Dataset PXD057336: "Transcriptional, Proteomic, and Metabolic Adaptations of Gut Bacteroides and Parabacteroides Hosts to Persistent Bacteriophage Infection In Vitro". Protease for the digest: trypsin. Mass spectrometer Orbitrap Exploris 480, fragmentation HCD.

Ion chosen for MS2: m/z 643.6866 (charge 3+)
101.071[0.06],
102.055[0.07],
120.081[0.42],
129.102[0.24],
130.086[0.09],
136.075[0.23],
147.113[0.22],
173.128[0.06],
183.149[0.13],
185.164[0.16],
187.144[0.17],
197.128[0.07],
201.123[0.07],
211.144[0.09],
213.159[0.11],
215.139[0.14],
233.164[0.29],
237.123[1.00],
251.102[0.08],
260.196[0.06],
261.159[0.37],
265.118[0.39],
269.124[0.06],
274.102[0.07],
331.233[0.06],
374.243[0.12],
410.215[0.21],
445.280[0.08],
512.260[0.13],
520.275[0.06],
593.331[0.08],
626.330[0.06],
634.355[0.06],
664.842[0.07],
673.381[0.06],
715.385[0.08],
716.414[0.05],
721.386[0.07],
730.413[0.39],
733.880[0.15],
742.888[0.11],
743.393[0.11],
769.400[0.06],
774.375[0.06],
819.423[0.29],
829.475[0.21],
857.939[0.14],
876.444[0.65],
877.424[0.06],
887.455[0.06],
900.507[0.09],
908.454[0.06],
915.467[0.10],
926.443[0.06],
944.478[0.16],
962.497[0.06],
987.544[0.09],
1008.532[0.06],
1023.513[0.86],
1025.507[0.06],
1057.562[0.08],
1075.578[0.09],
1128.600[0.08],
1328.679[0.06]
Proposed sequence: LFIAPGNAGTSAVGENVAIK
How sure: confident
Other contenders: none close
Precursor error: +0.6 ppm
Bonds covered: 11 of 19
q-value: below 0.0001
Precursor neutral mass: 1928.038 Da
Order not shown by the fragments: L1-F2, P5-T10, E15-V17
Fragment annotation: 147.113 (y1+), 260.196 (y2+), 331.233 (y3+), 673.381 (y6+), 730.413 (y7+), 829.475 (y8+), 900.507 (y9+), 987.544 (y10+), 742.888 (y16++), 261.159 (b2+), 374.243 (b3+), 445.280 (b4+), 129.102 (y1-H2O+), 130.086 (y1-NH3+), 733.880 (y16-H2O++), 769.400 (y17-H2O++), 233.164 (a2+), 269.124 (int. PGN), 102.055 (E immonium), 120.081 (F immonium), 743.393 (y16++ 13C)
Probable second peptide in the scan: TYFGPEGELFK (2+, m/z 644.32): 265.118 (b2+), 593.331 (y5+), 819.423 (y7+), 876.444 (y8+), 1023.513 (y9+)